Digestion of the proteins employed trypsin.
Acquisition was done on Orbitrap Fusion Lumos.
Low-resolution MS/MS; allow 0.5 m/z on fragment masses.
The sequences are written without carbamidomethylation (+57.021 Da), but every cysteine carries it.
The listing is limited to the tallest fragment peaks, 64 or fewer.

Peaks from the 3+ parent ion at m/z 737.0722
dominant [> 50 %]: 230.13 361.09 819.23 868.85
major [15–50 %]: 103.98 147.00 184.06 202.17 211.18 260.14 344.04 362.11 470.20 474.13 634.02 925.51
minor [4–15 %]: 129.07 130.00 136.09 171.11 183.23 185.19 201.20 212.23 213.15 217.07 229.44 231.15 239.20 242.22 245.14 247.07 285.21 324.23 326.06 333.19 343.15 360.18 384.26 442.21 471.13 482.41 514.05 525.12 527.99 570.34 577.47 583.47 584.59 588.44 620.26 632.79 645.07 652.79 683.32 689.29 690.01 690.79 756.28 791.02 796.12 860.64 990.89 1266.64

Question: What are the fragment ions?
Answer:
147.00: y1 +K
260.14: y2 +L
470.20: y4 +PI
583.47: y5 +L
819.23: y14^2
868.85: y15^2 +V
925.51: y16^2 +L
990.89: y17^2 +M
230.13: b2 +ND
361.09: b3 +M
474.13: b4 +L
652.79: b12^2
129.07: y1-H2O
242.22: y2-H2O
343.15: b3-H2O
344.04: b3-NH3
103.98: imm M
136.09: imm Y
362.11: b3 M+1
471.13: y4 M+1

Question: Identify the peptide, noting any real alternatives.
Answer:
* NDMLVGGIRPHLYCLPILK: 99%

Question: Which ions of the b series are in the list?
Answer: b2, b3, b4 and b12.